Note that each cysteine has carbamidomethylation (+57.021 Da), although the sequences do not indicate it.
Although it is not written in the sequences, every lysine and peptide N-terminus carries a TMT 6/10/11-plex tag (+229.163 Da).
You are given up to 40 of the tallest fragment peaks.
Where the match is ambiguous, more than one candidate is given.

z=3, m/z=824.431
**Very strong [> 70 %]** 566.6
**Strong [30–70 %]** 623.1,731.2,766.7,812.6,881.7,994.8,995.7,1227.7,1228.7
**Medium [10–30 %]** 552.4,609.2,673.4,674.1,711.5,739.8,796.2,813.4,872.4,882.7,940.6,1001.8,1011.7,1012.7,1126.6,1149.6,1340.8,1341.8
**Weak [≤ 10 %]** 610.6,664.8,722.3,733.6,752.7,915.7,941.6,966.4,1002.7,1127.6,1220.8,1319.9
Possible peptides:
1. VYLFELHITDAQTTSAGGYR: 0.99
Elemental formula: C109[13C]4H172N27[15N]O34; Theoretical neutral mass: 2470.2695 Da; Matched intensity: 86%; Bond coverage: 11 of 19; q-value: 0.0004; Species: Mus musculus; Neutral mass: 2470.271 Da
Fragment ions:
b7^2+: 566.6
y6: 610.6
b8^2+ or y17^3+: 623.1
y7: 711.5
b10-H2O^2+: 722.3
b10^2+: 731.2
y14^2+: 739.8
b4: 752.7
b11^2+: 766.7
y15^2+: 796.2
y8: 812.6
b13-H2O^2+: 872.4
b5: 881.7
b5 13C: 882.7
y9: 940.6
y9 13C: 941.6
b15-H2O^2+: 966.4
b6: 994.8
b6 13C: 995.7
b16-H2O^2+: 1001.8
y10: 1011.7
y10 13C: 1012.7
y11: 1126.6
y11 13C: 1127.6
y12: 1227.7
y12 13C: 1228.7
y13: 1340.8
y13 13C: 1341.8

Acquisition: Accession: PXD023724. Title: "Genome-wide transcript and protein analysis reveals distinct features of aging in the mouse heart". Sample: Mus musculus. Recorded for this sample: strain: Diversity Outbred; material: heart; mixed in run: 10 mice of ages 6, 12 and 18 months, both sexes. The proteins were cleaved with trypsin. Tandem mass spectra were obtained on Orbitrap Fusion by means of CID fragmentation. Expect fragment mass errors of up to 0.5 m/z.